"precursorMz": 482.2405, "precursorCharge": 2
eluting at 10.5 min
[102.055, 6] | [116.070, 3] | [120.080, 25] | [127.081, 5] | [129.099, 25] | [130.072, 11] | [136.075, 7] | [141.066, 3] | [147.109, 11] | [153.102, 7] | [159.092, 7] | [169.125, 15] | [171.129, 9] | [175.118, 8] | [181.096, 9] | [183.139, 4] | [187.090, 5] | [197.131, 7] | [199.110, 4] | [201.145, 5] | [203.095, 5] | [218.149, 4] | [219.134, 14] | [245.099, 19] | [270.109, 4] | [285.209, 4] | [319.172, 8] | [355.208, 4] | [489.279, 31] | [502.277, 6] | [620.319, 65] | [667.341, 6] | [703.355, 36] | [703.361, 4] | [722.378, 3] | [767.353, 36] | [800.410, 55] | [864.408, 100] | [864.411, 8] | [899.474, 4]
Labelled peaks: y1 at 175.118 | y3 at 319.172 | y5 at 489.279 | y6 at 620.319 | y7 at 767.353 | y8 at 864.408 | b2 at 197.131 | y7-CH4SO at 703.355 | y8-CH4SO at 800.410
Possible sequences: {"VPM(+15.99)MGISGR": "very strong, 98%"}
Modifications: oxidation on M3
Chemical formula: C39H70N12O12S2
Theoretical neutral mass: 962.4678 Da
Bonds covered: 6 of 8
Observed mass: 962.466 Da

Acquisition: Proteolysis was carried out with trypsin.